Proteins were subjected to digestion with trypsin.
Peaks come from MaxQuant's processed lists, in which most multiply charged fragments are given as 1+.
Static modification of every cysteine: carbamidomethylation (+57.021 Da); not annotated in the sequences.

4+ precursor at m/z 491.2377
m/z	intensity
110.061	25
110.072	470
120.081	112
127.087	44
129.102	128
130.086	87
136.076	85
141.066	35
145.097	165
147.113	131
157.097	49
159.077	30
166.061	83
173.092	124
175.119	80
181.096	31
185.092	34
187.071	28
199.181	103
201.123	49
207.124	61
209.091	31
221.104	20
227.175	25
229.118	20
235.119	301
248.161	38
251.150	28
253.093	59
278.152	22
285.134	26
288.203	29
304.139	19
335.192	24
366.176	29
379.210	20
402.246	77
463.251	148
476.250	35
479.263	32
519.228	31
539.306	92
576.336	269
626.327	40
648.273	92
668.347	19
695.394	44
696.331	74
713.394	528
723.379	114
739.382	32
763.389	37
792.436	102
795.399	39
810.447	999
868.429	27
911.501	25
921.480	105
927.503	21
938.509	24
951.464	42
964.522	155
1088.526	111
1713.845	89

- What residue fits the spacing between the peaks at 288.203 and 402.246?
  The gap is 114.043, which matches asparagine (N), residue mass 114.043.

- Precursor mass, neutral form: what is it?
  Taking the proton mass 1.00728 off the m/z and then multiplying by 4 gives 1960.922 Da.

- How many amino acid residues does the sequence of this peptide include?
  Peptide length = 16 residues.

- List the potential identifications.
  SPHDILFHM[+15.9949]EAEHNIR (almost certain, 99%)

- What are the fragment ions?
  110.072  Imm-H
120.081  Imm-F
157.097  a2
175.119  y1
185.092  b2
288.203  y2
304.139  b3-H2O
402.246  y3
539.306  y4
668.347  y5
739.382  y6
763.389  y12^2+
868.429  y7
951.464  y8-CH4SO
1088.526  y9-CH4SO
1713.845  y14-CH4SO

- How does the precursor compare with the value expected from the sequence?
  By calculation the m/z is 491.2376, which means an error of +0.2 ppm.